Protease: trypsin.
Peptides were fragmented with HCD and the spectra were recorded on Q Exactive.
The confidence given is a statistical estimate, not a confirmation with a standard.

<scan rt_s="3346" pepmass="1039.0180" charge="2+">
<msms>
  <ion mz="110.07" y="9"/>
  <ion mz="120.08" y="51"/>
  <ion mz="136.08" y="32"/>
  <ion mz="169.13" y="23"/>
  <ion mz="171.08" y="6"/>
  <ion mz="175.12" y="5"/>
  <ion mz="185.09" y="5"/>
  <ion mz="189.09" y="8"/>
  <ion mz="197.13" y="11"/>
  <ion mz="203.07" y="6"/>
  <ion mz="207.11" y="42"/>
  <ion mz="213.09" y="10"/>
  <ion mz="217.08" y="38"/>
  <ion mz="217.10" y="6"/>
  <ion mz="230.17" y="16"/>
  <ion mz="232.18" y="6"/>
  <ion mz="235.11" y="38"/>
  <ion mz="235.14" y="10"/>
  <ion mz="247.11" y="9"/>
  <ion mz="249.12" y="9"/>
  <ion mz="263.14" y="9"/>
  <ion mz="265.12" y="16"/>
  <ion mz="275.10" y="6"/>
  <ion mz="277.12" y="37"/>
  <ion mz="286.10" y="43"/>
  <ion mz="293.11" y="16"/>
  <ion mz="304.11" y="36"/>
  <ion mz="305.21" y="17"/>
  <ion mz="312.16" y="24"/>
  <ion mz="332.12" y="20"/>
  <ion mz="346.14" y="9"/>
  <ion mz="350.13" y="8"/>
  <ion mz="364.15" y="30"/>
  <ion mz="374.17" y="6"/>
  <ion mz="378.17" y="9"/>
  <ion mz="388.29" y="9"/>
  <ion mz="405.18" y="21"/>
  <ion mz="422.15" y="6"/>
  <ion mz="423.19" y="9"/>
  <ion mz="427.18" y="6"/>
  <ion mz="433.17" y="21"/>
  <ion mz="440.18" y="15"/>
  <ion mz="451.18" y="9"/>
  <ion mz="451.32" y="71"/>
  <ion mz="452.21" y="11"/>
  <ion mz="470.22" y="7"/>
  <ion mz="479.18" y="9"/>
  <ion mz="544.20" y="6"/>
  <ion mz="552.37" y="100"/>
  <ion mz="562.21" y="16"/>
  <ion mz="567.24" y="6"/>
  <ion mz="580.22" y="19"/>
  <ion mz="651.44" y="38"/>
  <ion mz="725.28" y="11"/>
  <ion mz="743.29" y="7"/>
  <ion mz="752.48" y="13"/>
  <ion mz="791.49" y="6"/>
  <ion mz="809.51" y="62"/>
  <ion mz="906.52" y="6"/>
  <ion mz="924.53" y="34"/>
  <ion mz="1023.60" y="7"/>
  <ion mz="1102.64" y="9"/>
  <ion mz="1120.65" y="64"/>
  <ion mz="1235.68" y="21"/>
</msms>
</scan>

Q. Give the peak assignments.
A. 120.08 imm F; 136.08 imm Y; 169.13 internal PV-28; 185.09 internal DP-28; 189.09 a2; 197.13 internal PV; 203.07 internal DS; 207.11 internal SF-28; 213.09 internal DP; 217.08 b2; 217.10 internal SF-18; 235.11 internal SF; 235.14 internal YV-28; 249.12 internal FE-28; 263.14 internal YV; 265.12 internal EY-28; 275.10 internal EY-18; 277.12 internal FE; 286.10 b3-18; 293.11 internal EY; 304.11 b3; 305.21 tag ion; 312.16 internal VDP; 332.12 internal DSF-18; 346.14 internal SFE-18; 350.13 internal DSF; 364.15 internal SFE; 378.17 internal YVD; 423.19 a4; 427.18 internal DPVD; 433.17 b4-18; 440.18 internal FEY; 451.18 b4; 451.32 y1; 470.22 internal PVDGT; 479.18 internal DSFE; 552.37 y2; 562.21 b5-18; 580.22 b5; 651.44 y3; 725.28 b6-18; 743.29 b6; 752.48 y4; 791.49 y5-18; 809.51 y5; 906.52 y6-18; 924.53 y6; 1023.60 y7; 1102.64 y8-18; 1120.65 y8; 1235.68 y9

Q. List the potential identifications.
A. TDSFEYVDPVDGTVTK[+304.2071], probability 99%

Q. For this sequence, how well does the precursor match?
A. The theoretical value, m/z 1039.0185, yields a relative error of -0.4 ppm.

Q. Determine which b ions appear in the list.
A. b2, b3, b4, b5 and b6.

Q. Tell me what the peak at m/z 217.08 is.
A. At m/z 217.08: b2, corresponding to the first 2 residues (TD), charge 1+.

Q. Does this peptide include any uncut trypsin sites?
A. Count: 0.